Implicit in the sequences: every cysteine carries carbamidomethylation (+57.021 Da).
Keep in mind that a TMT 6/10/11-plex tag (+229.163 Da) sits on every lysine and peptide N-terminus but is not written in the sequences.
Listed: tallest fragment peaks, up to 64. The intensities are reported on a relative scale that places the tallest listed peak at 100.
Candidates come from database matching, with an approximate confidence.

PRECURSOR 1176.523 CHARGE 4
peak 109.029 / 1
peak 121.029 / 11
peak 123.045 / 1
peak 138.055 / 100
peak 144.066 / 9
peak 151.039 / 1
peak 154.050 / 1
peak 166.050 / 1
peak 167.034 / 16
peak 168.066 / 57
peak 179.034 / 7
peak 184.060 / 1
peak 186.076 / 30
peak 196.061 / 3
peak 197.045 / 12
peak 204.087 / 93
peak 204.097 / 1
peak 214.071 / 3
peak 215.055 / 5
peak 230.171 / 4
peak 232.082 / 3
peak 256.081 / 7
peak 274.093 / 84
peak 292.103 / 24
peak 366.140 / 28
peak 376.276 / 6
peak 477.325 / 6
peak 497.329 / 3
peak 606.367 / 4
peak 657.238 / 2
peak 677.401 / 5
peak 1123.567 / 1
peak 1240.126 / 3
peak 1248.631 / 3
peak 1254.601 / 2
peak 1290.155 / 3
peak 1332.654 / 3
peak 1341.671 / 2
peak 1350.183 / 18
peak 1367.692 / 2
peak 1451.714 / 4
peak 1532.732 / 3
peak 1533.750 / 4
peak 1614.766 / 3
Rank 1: GPISCN(+2204.77)ATVLMSETEAETK selected as M+2
Confidence: 90%
PTMs: an N-glycan of composition HexNAc4Hex5NeuAc2 on N6; Molecular formula: C183[13C]8H316N30[15N]2O98S2; Theoretical neutral mass: 4700.0378 Da; Bonds covered: 8 of 18; Species: Oreochromis niloticus; Observed mass: 4702.063 Da (M+2 peak)
Assignments:
peak 109.029 / 1 n/a
peak 121.029 / 11 n/a
peak 123.045 / 1 n/a
peak 138.055 / 100 HexNAc fragment oxonium
peak 144.066 / 9 HexNAc fragment oxonium
peak 151.039 / 1 n/a
peak 154.050 / 1 n/a
peak 166.050 / 1 n/a
peak 167.034 / 16 n/a
peak 168.066 / 57 HexNAc-2H2O oxonium
peak 179.034 / 7 n/a
peak 184.060 / 1 n/a
peak 186.076 / 30 HexNAc-H2O oxonium
peak 196.061 / 3 n/a
peak 197.045 / 12 n/a
peak 204.087 / 93 HexNAc oxonium
peak 204.097 / 1 n/a
peak 214.071 / 3 n/a
peak 215.055 / 5 n/a
peak 230.171 / 4 cleaved tag
peak 232.082 / 3 n/a
peak 256.081 / 7 n/a
peak 274.093 / 84 NeuAc-H2O oxonium
peak 292.103 / 24 NeuAc oxonium
peak 366.140 / 28 HexHexNAc oxonium
peak 376.276 / 6 y_1
peak 477.325 / 6 y_2
peak 497.329 / 3 b_3
peak 606.367 / 4 y_3
peak 657.238 / 2 HexHexNAcNeuAc oxonium
peak 677.401 / 5 y_4
peak 1123.567 / 1 y_8
peak 1240.126 / 3 n/a
peak 1248.631 / 3 Y0 2+
peak 1254.601 / 2 y_9
peak 1290.155 / 3 n/a
peak 1332.654 / 3 n/a
peak 1341.671 / 2 n/a
peak 1350.183 / 18 Y1 2+
peak 1367.692 / 2 y_10
peak 1451.714 / 4 Y2 2+
peak 1532.732 / 3 n/a
peak 1533.750 / 4 n/a
peak 1614.766 / 3 n/a

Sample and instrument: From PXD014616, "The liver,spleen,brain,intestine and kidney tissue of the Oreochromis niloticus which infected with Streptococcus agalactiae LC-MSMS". Biological source: Oreochromis niloticus niloticus. Peptides were produced with trypsin as the protease. Fragmentation: HCD; instrument: Q Exactive.